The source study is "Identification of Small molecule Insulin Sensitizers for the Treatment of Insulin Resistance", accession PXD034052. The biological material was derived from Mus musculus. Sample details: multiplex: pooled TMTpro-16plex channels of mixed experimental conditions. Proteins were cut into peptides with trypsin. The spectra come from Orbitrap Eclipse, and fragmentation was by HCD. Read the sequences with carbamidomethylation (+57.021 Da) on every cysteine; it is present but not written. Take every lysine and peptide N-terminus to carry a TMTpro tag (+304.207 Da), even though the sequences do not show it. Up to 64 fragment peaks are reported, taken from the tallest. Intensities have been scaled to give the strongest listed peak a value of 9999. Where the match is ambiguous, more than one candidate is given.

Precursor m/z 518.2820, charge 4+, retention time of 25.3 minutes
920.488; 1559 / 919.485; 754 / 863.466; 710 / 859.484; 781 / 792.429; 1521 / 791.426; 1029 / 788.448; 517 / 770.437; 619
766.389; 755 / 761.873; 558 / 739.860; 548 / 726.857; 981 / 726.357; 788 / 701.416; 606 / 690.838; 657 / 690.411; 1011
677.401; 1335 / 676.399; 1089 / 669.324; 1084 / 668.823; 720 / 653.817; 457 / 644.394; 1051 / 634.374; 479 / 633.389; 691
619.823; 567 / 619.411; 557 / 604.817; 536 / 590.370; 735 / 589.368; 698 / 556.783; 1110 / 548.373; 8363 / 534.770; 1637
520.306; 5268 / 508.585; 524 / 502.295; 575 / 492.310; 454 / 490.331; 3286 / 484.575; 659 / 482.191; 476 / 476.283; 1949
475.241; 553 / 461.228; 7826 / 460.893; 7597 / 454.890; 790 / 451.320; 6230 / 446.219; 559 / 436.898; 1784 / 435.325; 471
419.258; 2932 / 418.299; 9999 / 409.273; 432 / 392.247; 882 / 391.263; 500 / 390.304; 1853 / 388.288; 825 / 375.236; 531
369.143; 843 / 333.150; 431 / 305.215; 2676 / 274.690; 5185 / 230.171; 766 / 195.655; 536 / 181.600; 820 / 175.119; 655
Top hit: IPEGSAVPATDAAPK with a calcium ion in place of two protons (+37.947 Da); the site is not settled
Chance of being right: 0.90
Runners-up: none
Protein match: Septin-9 (Septin9, Q80UG5)
Protein positions: 173-187
Neutral mass: 2069.099 Da
Fragment ions: 451.320 (y(1)), 548.373 (y(2)), 274.690 (y(2)++), 619.411 (y(3)), 556.783 (y(8)++), 418.299 (b(1)), 644.394 (b(3)), 701.416 (b(4)), 788.448 (b(5)), 859.484 (b(6)), 770.437 (b(5)-H2O), 390.304 (a(1)), 305.215 (tag ion)